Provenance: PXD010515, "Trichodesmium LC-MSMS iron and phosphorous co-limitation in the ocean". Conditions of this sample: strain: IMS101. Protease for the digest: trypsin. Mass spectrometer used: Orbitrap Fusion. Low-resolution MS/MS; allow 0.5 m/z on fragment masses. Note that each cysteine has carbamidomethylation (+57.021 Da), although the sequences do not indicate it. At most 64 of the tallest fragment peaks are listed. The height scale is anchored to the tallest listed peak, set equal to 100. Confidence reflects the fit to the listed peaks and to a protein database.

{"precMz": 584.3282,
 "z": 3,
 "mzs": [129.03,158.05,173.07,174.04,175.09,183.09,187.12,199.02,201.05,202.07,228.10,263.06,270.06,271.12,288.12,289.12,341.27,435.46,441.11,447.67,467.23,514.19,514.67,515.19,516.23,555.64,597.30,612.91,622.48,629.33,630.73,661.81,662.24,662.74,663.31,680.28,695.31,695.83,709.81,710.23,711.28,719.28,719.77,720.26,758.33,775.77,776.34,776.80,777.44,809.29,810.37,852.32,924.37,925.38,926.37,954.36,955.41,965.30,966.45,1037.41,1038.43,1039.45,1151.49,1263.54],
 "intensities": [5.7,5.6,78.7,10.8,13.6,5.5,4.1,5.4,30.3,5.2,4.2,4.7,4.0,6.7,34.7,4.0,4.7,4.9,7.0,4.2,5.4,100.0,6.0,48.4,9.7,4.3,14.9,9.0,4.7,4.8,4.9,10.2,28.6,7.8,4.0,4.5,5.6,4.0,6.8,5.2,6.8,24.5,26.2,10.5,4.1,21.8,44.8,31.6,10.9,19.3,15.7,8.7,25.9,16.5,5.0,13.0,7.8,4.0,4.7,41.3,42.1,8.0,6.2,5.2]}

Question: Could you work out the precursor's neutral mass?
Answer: It comes to 1749.963 Da, via (m/z − 1.00728) × 3.

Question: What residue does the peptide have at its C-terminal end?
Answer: Residue: arginine (R).

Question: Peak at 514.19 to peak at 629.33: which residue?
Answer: The match is aspartate (D): gap 115.14, residue mass 115.03.

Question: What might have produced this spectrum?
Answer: SILDVLRPVEDPELR (confidence 99%)

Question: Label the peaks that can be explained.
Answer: 158.05 y1-NH3+, 173.07 a2+, 175.09 y1+, 183.09 b2-H2O+, 201.05 b2+, 270.06 y2-H2O+, 271.12 y2-NH3+, 288.12 y2+, 447.67 b8++, 514.19 y4+, 629.33 y5+, 662.24 y11++, 719.77 y12++, 758.33 y6+, 776.34 y13++, 954.36 y8+, 955.41 y8+ iso1

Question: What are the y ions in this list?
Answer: y1, y2, y4, y5, y6, y8, y11, y12 and y13.

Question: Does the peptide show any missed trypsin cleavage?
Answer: None were missed.

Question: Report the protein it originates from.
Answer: Iron-sulfur cluster carrier protein (Tery_1165, Q116P8), residues 9 to 23.